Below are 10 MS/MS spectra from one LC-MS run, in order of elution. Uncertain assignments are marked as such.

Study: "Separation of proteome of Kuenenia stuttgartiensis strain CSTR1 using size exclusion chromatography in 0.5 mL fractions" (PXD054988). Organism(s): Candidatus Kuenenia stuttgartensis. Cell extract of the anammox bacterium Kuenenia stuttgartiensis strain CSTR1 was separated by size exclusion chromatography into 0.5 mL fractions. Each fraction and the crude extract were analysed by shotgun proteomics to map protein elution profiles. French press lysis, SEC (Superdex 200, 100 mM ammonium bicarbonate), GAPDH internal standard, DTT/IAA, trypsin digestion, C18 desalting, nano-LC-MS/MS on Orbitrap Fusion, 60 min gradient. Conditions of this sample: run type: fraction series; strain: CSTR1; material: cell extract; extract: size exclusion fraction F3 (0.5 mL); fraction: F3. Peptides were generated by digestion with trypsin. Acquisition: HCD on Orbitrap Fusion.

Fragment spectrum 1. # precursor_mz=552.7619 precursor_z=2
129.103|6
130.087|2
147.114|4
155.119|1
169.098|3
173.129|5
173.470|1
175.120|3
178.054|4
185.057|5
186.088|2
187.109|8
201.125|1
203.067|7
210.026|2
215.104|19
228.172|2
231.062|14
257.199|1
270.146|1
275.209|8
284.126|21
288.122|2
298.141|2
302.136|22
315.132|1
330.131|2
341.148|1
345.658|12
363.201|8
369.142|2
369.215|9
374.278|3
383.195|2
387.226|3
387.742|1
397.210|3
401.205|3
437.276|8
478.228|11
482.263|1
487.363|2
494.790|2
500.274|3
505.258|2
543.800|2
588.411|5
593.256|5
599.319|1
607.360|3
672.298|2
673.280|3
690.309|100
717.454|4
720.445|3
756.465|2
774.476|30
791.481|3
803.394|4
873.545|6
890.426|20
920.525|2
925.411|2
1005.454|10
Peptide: VDSLPDDTSR
Assignment confidence: 0.99
Assignments:
int SL-CO	173.13
y1	175.12
int DS-H2O	185.06
a2	187.11
int SL	201.13
int DS	203.07
b2	215.10
int DD	231.06
b3-H2O	284.13
b3	302.14
y6++	345.66
y3	363.20
b4-H2O	397.21
y4	478.23
y5	593.26
y6-H2O	672.30
y6-NH3	673.28
y6	690.31
y7	803.39
y8	890.43
y9	1005.45

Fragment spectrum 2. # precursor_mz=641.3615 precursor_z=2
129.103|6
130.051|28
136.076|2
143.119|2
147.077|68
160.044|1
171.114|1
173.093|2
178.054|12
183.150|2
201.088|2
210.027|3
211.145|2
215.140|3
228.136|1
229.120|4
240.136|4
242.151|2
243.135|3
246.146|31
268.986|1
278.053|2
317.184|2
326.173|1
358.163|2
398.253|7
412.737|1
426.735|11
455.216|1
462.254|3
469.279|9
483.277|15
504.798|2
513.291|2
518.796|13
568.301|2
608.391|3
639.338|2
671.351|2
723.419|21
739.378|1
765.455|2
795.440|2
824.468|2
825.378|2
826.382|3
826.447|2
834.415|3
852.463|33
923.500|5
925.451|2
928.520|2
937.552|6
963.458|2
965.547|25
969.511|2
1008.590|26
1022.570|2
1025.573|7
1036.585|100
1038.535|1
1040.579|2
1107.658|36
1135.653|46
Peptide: LQRPIDELAVQ
Assignment confidence: 0.99
Assignments:
y1-NH3	130.05
int AV-CO	143.12
y1	147.08
int AV	171.11
int PI-CO	183.15
int PI	211.15
int EL-CO	215.14
y2-H2O	228.14
y2-NH3	229.12
b2	242.15
int EL	243.14
y2	246.15
y3	317.18
int PID	326.17
int IDE	358.16
b3	398.25
b7++	426.74
int PIDE	455.22
b8++	483.28
b9++	518.80
int PIDEL	568.30
b5	608.39
int PIDELA	639.34
b6	723.42
a7	824.47
b7	852.46
a8	937.55
b8	965.55
a9	1008.59
y9-H2O	1022.57
b9	1036.59
y9	1040.58
a10	1107.66
b10	1135.65

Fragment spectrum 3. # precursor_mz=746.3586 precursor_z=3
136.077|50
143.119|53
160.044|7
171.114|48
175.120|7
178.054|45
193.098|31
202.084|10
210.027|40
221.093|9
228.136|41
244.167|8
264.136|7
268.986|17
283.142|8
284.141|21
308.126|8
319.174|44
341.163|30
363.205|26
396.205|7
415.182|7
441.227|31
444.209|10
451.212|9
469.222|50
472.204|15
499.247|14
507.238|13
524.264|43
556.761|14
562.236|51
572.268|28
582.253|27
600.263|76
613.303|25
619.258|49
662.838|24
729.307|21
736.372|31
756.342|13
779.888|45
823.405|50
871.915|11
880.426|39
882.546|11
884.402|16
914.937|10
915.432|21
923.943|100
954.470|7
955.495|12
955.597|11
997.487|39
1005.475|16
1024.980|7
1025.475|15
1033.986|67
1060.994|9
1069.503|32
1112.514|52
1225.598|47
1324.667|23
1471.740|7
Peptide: VAGYSNSSFVIDLQH[Carbamidomethyl]QDGSR
Assignment confidence: 0.65
Runners-up: VAGYSNSSFVIDLQHQD[Carbamidomethyl]GSR, probability 0.05; something else, probability 0.30
Assignments for the first candidate:
immonium Y	136.08
a2	143.12
b2	171.11
y1	175.12
int GY-CO	193.10
int SN	202.08
int GY	221.09
b3	228.14
int GYS	308.13
y3	319.17
y8++	499.25
y9++	556.76
y10++	613.30
y11++	662.84
y12++	736.37
y6	756.34
y13++	779.89
y14++	823.41
y15-NH3++	871.92
y15++	880.43
y7	884.40
y16-H2O++	914.94
y16-NH3++	915.43
y16++	923.94
y8	997.49
y17++	1005.48
y18-H2O++	1024.98
y18-NH3++	1025.48
y18++	1033.99
y19-NH3++	1060.99
y19++	1069.50
y9	1112.51
y10	1225.60
y11	1324.67
y12	1471.74

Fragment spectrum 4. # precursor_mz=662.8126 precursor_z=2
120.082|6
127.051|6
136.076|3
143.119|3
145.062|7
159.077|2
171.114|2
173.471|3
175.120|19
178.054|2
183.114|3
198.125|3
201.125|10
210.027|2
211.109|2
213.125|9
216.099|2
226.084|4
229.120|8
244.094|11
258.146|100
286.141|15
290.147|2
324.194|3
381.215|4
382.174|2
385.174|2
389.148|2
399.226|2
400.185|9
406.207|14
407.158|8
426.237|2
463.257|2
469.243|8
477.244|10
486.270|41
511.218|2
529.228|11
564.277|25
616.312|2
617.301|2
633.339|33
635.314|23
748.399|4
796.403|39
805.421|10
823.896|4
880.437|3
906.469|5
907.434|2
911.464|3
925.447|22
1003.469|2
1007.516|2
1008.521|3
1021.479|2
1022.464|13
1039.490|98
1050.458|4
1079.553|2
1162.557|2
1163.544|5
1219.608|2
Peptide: [Carbamidomethyl]-DINEYFPVDR
Assignment confidence: 0.55
Runners-up: D[Carbamidomethyl]INEYFPVDR, probability 0.10; something else, probability 0.35
Assignments for the first candidate:
immonium F	120.08
immonium Y	136.08
a1	145.06
y1	175.12
int NE-CO	216.10
int NE-H2O	226.08
int NE	244.09
a2	258.15
b2	286.14
y2	290.15
b3-H2O	382.17
int NEY-H2O	389.15
b3	400.19
int NEY	407.16
y4-NH3	469.24
y4	486.27
b4-H2O	511.22
b4	529.23
y5-NH3	616.31
y5	633.34
y6	796.40
y7-H2O	907.43
y7	925.45
y8-H2O	1021.48
y8-NH3	1022.46
y8	1039.49

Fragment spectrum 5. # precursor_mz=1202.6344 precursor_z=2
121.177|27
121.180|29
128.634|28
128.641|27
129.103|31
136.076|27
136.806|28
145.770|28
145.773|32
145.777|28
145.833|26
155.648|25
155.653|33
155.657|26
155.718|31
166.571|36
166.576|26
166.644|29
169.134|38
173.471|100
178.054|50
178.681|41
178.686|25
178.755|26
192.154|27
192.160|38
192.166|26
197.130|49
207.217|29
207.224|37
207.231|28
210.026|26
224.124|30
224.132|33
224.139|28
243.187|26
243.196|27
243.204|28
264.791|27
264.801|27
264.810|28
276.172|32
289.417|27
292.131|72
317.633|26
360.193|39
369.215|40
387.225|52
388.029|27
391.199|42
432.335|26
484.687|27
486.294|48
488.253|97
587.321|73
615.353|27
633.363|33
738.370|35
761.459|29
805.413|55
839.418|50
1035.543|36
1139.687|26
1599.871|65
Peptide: VSSIVFKPPAITEETPVYQVAE
Assignment confidence: 0.90
Assignments:
immonium Y	136.08
b4-H2O	369.22
b4	387.23
b5	486.29
b6-H2O	615.35
b6	633.36
b7	761.46
y7	805.41
b19-NH3++	1035.54
b11	1139.69
b15	1599.87

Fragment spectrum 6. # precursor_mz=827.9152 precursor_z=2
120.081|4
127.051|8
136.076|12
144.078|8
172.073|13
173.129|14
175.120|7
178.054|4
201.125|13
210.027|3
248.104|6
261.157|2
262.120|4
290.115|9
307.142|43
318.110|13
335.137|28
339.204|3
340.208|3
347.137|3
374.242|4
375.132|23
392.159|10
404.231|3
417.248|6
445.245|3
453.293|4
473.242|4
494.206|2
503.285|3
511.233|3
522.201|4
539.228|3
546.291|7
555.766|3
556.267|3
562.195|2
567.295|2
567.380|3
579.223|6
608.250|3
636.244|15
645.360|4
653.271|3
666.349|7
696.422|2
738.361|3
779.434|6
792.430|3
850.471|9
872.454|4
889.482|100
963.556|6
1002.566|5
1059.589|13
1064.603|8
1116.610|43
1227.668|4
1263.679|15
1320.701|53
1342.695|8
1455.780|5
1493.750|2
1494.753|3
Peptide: unidentified

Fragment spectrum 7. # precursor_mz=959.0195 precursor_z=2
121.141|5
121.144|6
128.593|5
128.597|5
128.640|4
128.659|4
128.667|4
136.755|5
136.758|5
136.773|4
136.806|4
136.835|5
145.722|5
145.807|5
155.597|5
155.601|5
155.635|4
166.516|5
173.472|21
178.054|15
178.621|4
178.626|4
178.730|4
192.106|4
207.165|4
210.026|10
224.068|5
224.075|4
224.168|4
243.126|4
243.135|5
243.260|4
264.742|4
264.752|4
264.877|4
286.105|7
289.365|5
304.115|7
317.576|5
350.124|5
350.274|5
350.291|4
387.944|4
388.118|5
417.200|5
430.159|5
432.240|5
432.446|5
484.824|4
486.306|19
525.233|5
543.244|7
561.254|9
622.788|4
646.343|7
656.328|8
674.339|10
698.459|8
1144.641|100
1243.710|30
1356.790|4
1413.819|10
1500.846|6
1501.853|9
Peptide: SSELSGIVPFSDVIPTLR
Assignment confidence: 0.90
Assignments:
int EL	243.14
b3-H2O	286.11
b3	304.12
b4	417.20
y4	486.31
b6-H2O	543.24
b6	561.25
a7	646.34
b7-H2O	656.33
b7	674.34
y6	698.46
y10	1144.64
y11	1243.71
y12	1356.79
y13	1413.82
y14	1500.85
y14 M+1	1501.85

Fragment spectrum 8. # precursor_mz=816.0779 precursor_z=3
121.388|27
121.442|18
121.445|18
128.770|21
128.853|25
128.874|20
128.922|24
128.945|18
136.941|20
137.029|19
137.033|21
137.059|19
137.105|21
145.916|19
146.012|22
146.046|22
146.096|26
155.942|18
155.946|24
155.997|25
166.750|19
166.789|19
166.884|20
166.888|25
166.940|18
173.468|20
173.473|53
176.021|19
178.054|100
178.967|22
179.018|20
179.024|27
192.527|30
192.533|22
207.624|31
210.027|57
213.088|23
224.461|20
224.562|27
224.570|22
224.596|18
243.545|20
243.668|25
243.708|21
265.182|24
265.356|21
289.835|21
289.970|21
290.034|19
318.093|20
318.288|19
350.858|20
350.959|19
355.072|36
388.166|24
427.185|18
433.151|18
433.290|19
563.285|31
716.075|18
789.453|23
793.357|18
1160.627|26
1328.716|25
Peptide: LC[Carbamidomethyl]NIEYPDLPAEEIILWTEK
Assignment confidence: 0.65
Runners-up: something else, probability 0.35
Assignments:
b3	388.17
y4	563.29
y6	789.45
b6	793.36
y9	1160.63
y11	1328.72

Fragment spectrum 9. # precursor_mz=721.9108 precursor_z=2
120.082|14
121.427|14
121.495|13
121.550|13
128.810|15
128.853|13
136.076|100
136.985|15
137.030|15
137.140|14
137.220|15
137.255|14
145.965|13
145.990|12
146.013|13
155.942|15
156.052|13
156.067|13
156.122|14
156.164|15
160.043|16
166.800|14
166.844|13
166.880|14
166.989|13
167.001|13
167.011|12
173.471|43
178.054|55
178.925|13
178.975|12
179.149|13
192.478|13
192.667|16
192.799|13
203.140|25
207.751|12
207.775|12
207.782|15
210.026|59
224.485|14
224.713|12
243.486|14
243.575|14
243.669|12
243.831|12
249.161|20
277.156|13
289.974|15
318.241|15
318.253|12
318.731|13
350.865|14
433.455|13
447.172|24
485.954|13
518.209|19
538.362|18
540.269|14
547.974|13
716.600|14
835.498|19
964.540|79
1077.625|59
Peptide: IPLLTPAEEIYLA
Assignment confidence: 0.70
Runners-up: something else, probability 0.30
Assignments:
immonium Y	136.08
y2	203.14
b5	538.36
int PAEEI	540.27
b8	835.50
b9	964.54
b10	1077.63

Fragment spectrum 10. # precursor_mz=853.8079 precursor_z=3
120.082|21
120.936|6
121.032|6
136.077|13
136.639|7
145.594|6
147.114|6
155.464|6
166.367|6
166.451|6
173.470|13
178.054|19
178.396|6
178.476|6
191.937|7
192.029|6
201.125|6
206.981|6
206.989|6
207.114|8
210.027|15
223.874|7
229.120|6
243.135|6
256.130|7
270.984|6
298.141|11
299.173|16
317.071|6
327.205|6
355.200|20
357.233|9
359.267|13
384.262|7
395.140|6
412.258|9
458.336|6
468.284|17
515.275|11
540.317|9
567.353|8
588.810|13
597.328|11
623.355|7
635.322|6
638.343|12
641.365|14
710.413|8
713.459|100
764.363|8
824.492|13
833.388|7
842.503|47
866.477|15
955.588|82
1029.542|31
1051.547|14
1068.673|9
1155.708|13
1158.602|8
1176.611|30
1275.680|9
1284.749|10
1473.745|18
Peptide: GIGAIQTPQYFVESILEPSAVIVK
Assignment confidence: 0.99
Assignments:
immonium F	120.08
immonium Y	136.08
y1	147.11
int SI	201.13
int VE	229.12
int LE	243.14
int PSA	256.13
b4	299.17
int PSAV	355.20
y7++	357.23
y3	359.27
a5	384.26
b5	412.26
y4	458.34
int PSAVI	468.28
b6	540.32
int PSAVIV	567.35
b7-H2O	623.36
int PQYFV	635.32
b7	641.37
y7	713.46
int PQYFVE	764.36
y8-H2O	824.49
y8	842.50
b9	866.48
y9	955.59
b10	1029.54
y10	1068.67
y11	1155.71
b11-H2O	1158.60
b11	1176.61
b12	1275.68
y12	1284.75
b14-H2O	1473.75